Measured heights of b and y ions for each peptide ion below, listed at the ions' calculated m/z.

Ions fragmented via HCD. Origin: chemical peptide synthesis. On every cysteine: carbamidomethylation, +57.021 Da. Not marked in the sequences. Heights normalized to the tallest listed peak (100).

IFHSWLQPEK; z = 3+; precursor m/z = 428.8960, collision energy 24
147.113 14 y1
187.108 10 y3++
243.129 1 b4++
251.137 1 y4++
261.160 2 b2
276.155 9 y2
307.679 1 y5++
336.169 11 b5++
373.208 100 y3
392.711 5 b6++
398.219 7 b3
444.235 1 y7++
456.740 3 b7++
485.251 12 b4
501.267 9 y4
505.266 1 b8++
512.764 9 y8++
569.788 1 b9++
586.298 37 y9++
614.351 9 y5
671.330 24 b5
784.414 18 b6
887.462 12 y7
912.473 2 b7

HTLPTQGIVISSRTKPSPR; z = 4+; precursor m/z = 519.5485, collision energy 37
175.119 54 y1
239.114 34 b2
352.198 30 b3
368.193 12 b7++
456.257 15 y4
508.286 27 y9++
550.298 12 b5
564.828 84 y10++
614.362 100 y11++
670.904 16 y12++
678.357 16 b6
699.415 67 y13++
735.378 29 b7

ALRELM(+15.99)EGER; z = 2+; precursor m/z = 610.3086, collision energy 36
175.119 100 y1
185.128 21 b2
341.230 19 b3
361.183 56 y3
470.272 6 b4
490.226 16 y4
583.356 21 b5
637.261 5 y5
750.345 15 y6
879.388 12 y7
916.456 7 b8
1045.498 12 b9

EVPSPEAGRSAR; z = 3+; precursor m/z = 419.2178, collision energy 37
175.119 14 y1
229.118 4 b2
245.148 1 y4++
246.156 1 y2
273.659 1 y5++
309.178 26 y6++
333.188 4 y3
373.699 10 y7++
422.225 100 y8++
462.233 1 b9++
465.741 68 y9++
489.289 1 y4
514.268 52 y10++
546.311 2 y5
617.348 4 y6
746.390 2 y7
843.443 5 y8
930.475 3 y9

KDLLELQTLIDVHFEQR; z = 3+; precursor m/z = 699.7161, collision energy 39
175.119 100 y1
244.129 25 b2
303.178 51 y2
357.213 28 b3
358.677 42 y5++
408.212 5 y6++
432.220 14 y3
465.725 6 y7++
470.297 11 b4
522.267 7 y8++
579.289 64 y4
599.340 19 b5
712.424 13 b6
716.347 47 y5
815.416 48 y6
840.483 13 b7
930.443 63 y7
941.530 9 b8
1043.527 37 y8
1156.611 18 y9
1257.659 22 y10

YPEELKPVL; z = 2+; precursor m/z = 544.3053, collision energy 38
132.102 22 y1
231.170 19 y2
261.123 34 b2
328.223 100 y3
390.166 15 b3
429.224 5 b7++
456.318 40 y4
462.774 81 y8++
519.209 20 b4
569.402 14 y5
632.293 11 b5
698.445 26 y6
760.388 10 b6
827.487 43 y7
924.540 8 y8